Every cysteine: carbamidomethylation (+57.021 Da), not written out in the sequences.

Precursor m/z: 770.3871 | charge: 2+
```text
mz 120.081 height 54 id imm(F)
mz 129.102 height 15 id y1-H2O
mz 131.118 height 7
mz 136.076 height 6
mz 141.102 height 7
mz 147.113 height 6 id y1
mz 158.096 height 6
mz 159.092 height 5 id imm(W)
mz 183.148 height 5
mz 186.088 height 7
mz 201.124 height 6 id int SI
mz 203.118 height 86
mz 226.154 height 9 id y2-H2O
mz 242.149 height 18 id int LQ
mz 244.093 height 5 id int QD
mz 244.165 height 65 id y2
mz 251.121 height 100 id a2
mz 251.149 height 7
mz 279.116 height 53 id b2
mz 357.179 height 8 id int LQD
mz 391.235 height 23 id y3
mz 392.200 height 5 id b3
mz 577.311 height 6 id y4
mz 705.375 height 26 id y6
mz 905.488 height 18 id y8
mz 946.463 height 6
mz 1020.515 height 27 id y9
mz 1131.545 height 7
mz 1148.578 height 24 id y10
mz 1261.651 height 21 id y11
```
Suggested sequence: FMLQDSIGAWFPK 0.99
Molecular formula: C74H106N16O18S
Calculated mass: 1538.7592 Da
Precursor mass error: +0.3 ppm
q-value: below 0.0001
Neutral mass: 1538.760 Da
Order not shown by the fragments: F1-M2, S6-I7, G8-A9

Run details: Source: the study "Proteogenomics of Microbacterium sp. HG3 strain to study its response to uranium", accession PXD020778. Source species: Microbacterium sp. The peptides result from digestion with trypsin. For these measurements the instrument was Q Exactive HF.